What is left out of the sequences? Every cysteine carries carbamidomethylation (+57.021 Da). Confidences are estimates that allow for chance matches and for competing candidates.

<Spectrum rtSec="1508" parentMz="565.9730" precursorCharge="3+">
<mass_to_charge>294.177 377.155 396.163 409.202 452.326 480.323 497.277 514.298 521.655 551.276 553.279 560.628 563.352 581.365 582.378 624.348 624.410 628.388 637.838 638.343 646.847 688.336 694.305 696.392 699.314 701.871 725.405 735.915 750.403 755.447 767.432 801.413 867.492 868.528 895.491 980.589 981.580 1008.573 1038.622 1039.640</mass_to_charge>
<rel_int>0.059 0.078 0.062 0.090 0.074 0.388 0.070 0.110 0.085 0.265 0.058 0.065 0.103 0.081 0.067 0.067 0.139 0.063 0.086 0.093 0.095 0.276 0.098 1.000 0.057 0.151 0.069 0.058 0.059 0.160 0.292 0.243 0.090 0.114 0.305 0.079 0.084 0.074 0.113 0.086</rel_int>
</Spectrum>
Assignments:
ion	m/z
y(2)	294.177
a(4)	452.326
b(4)	480.323
y(4)	551.276
b(5)	581.365
b(11)++	637.838
b(11)++ 13C	638.343
y(5)	688.336
b(6)	696.392
b(12)++	701.871
b(7)-NH3	750.403
b(7)	767.432
y(6)	801.413
a(8)	867.492
b(8)	895.491
b(9)	1008.573
Top hit: RLPLTDAQLHEQFK (almost certain)
Modifications: none | Formula: C76H122N22O22 | Share of listed intensity explained: 63% | Bond coverage: 9 of 13 | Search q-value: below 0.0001 | Observed mass: 1694.897 Da | Order not shown by the fragments: R1-L4, F13-K14

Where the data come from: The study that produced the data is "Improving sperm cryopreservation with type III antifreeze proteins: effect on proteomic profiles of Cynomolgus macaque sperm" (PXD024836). Experimental condition: organism: Macaca fascicularis; material: sperm. Proteolysis: trypsin. These spectra were measured on timsTOF Pro.